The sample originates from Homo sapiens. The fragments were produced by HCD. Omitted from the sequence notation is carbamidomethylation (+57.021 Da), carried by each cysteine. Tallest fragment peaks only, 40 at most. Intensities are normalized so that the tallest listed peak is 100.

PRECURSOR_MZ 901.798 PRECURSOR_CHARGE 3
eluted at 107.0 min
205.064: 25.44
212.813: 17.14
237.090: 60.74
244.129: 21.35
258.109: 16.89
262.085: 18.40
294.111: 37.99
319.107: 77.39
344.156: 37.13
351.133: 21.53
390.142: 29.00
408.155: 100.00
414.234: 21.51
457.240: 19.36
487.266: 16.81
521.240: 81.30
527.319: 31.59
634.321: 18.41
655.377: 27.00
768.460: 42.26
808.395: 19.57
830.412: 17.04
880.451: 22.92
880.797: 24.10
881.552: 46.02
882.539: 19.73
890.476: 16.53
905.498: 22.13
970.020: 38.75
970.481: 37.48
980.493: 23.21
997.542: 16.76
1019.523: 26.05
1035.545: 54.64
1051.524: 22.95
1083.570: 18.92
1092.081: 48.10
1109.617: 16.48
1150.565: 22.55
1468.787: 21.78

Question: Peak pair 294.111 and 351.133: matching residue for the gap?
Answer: A difference of 57.022 is observed; it matches glycine (G), residue mass 57.021.

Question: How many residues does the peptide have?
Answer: Length: 25 residues.

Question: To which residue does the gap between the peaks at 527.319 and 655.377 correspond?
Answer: It works out to 128.058, which fits glutamine (Q) (residue mass 128.059).

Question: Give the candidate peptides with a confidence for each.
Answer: VADKIQLINNMLDKVNEMIIGGGM[Oxidation]A, probability 0.99

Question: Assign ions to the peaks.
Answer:
ion	m/z
y2	237.090
y3	294.111
y4	351.133
y5	408.155
y6	521.240
y7	634.321
b4	414.234
b5	527.319
b6	655.377
b7	768.460
b8	881.552
b13	1468.787
b16^2	905.498
b17^2	970.020
b18^2	1035.545
b19^2	1092.081
y5-CH4SO	344.156
y6-CH4SO	457.240
y9-CH4SO	830.412
b19-NH3^2	1083.570
internal-GM[Oxidation]	205.064
internal-DK	244.129
internal-GGM[Oxidation]	262.085
internal-GGGM[Oxidation]	319.107

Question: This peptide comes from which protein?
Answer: Phosphoglycerate kinase 1 (PGK1, P00558), residues 217 to 241.